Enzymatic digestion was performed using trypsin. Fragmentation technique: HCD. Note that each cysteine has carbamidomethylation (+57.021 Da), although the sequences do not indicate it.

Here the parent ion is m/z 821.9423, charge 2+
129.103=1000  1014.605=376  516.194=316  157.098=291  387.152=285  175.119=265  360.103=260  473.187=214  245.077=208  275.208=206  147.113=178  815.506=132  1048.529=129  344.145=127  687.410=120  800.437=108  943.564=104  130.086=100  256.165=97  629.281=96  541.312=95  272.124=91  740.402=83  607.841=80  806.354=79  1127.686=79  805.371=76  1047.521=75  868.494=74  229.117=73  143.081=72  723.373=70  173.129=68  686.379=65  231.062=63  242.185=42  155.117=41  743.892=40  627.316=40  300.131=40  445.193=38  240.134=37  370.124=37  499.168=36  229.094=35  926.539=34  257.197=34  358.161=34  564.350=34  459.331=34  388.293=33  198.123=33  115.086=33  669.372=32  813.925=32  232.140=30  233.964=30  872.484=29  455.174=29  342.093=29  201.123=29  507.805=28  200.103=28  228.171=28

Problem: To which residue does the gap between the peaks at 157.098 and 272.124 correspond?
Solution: For a gap of 115.026, the match is aspartate (D), with residue mass 115.027.

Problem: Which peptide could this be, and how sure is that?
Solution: {"(+43.01)-LDDEIAQKNNALKK": "confident, 99%"}

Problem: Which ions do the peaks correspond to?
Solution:
129.103 a1
1014.605 y9
516.194 b4
157.098 b1
387.152 b3
360.103 internal DDE
473.187 internal DDEI
245.077 internal DE
275.208 y2
147.113 y1
815.506 y7
687.410 y6
943.564 y8
130.086 y1-NH3
629.281 b5
272.124 b2
1127.686 y10
686.379 y12++
231.062 internal DD
242.185 internal LK
743.892 y13++
300.131 internal NNA
229.094 internal NN
926.539 y8-NH3
257.197 y2-H2O
358.161 internal DEI
564.350 y10++
459.331 y4
388.293 y3
342.093 internal DDE-H2O
507.805 y9++
200.103 internal AQ

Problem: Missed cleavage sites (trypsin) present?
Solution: Missed cleavages: 2; C-terminal to K8 and K13.

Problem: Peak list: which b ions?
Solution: b1, b2, b3, b4 and b5.

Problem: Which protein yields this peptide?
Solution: Myosin-11 (MYH11, P35749), residues 1099 to 1112.

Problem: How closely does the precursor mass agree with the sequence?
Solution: A theoretical m/z of 821.9416 puts the error at +0.9 ppm.